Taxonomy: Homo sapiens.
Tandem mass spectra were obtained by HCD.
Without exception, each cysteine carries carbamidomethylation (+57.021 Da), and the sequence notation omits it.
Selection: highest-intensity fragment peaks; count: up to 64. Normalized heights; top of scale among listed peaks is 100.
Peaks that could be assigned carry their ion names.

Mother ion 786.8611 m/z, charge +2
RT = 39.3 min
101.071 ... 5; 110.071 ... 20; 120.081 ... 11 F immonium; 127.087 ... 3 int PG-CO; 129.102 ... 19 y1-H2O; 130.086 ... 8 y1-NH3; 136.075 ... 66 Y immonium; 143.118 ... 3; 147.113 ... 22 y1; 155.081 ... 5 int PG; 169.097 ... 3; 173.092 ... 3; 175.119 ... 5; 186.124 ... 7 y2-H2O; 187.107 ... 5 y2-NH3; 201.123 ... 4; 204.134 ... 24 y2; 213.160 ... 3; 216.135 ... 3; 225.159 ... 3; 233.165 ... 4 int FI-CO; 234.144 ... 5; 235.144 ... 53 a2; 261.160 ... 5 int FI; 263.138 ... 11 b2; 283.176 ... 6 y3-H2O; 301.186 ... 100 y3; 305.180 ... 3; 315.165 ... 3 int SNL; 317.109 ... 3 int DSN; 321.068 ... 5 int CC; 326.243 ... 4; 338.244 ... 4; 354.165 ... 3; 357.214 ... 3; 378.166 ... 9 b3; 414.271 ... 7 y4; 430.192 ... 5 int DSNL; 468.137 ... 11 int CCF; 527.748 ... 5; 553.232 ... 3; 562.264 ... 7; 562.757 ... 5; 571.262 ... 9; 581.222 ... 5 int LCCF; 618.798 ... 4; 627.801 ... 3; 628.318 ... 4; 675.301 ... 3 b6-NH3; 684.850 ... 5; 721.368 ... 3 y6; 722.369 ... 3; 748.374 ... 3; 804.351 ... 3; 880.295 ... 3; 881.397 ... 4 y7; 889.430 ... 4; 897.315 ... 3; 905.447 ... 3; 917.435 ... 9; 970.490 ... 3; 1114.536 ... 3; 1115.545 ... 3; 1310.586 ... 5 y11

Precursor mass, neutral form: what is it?
Subtract 1.00728 from the m/z and multiply the result by 2: 1571.708 Da.

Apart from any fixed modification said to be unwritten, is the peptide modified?
None.

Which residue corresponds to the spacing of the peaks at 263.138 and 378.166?
The gap amounts to 115.028; the matching residue is aspartate (D) at residue mass 115.027.

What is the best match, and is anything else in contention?
YVDSNLCCFIPGK
Estimated confidence: high
Also possible: -

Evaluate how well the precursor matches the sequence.
The m/z calculates to 786.8629, so the error is -2.3 ppm.

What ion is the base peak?
You are looking at y3 at m/z 301.186, which corresponds to the last 3 residues (PGK), charge 1+.